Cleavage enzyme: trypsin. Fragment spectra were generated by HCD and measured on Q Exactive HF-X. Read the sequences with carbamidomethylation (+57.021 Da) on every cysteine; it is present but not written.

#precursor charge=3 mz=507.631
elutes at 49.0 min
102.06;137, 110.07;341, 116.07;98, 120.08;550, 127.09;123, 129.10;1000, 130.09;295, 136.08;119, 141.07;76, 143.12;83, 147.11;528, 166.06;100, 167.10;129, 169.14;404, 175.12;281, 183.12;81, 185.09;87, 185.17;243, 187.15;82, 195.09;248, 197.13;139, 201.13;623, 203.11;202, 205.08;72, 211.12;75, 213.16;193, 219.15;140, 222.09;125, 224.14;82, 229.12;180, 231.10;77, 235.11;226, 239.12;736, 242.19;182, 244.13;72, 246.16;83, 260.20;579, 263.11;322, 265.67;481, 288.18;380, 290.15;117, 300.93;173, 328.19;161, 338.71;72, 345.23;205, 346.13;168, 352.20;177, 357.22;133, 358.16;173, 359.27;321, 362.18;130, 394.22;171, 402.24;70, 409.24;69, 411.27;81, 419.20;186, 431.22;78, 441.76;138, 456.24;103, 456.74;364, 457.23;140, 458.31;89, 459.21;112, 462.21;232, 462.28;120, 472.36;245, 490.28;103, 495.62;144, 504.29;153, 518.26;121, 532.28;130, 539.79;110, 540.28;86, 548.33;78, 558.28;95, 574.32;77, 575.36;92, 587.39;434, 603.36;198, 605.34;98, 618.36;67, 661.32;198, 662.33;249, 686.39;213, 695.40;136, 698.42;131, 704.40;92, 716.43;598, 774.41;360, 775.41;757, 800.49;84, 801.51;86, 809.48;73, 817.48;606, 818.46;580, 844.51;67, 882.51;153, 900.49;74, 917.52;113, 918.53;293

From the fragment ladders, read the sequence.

For precursor m/z 507.631 and charge 3+: neutral mass 1519.871 Da.

We read the y series from the C-terminus, starting from water plus a proton (19.018):
y1 147.11: +128.09 = K
y2 260.20: +113.09 = L/I
y3 359.27: +99.07 = V
y4 472.36: +113.09 = L/I
y5 587.39: +115.03 = D
y6 716.43: +129.04 = E
y7 817.48: +101.05 = T
y8 918.53: +101.05 = T
Remainder from the last y ion to MH+: 602.35 = an open gap

Starting from a proton (1.007), the b series reads from the N-terminus:
b2 242.19: +241.18 = a gap (could be K + L/I, in either order)
b3 357.22: +115.03 = D
b4 504.29: +147.07 = F
b5 603.36: +99.07 = V
b6 704.40: +101.04 = T

These singly charged ions give only part of the sequence: [241.18]DFVTTEDLVLK. L is written for L/I.

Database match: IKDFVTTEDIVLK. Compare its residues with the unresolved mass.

The gap of 241.18 is IK, calculated 241.179.
Peptide mass: 1519.850 Da (calculated).

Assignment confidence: very strong
Fragment assignments:
ion	m/z
y1 +K	147.11
y2 +L	260.20
y3 +V	359.27
y4 +I	472.36
y5 +D	587.39
y6 +E	716.43
y7 +T	817.48
y7^2	409.24
y8 +T	918.53
b2 +IK	242.19
b3 +D	357.22
b4 +F	504.29
b5 +V	603.36
b6 +T	704.40
y1-H2O	129.10
y1-NH3	130.09
y6-H2O	698.42
y10-NH3^2	574.32
y12-H2O^2	695.40
b4-NH3^2	244.13
b6-H2O	686.39
a5	575.36
int DIV	328.19
int TED	346.13
int EDI	358.16
int DFV	362.18
int VTTE	431.22
int TEDI	459.21
Imm-E	102.06
Imm-F	120.08